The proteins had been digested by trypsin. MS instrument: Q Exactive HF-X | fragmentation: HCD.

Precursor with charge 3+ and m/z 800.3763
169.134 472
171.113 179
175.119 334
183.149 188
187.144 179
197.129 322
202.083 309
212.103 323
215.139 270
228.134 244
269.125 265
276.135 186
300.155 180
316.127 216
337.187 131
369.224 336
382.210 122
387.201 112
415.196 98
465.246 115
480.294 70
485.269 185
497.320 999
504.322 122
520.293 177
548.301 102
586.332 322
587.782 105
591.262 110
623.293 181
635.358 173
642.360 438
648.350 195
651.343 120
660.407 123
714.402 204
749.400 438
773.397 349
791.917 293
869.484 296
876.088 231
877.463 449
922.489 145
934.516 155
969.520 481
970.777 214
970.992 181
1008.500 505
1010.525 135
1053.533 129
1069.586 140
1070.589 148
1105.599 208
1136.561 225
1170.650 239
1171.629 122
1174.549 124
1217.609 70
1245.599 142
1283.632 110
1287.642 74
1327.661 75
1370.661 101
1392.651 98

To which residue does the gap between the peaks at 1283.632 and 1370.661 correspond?
A difference of 87.029 is observed; it matches serine (S), residue mass 87.032.

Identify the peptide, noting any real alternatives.
LGAQWGGMPMSFQMQTQMLTR
Certainty: secure

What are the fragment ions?
175.119 = y1 | 520.293 = y4 | 648.350 = y5 | 749.400 = y6 | 877.463 = y7 | 1008.500 = y8 | 1136.561 = y9 | 1283.632 = y10 | 1370.661 = y11 | 171.113 = b2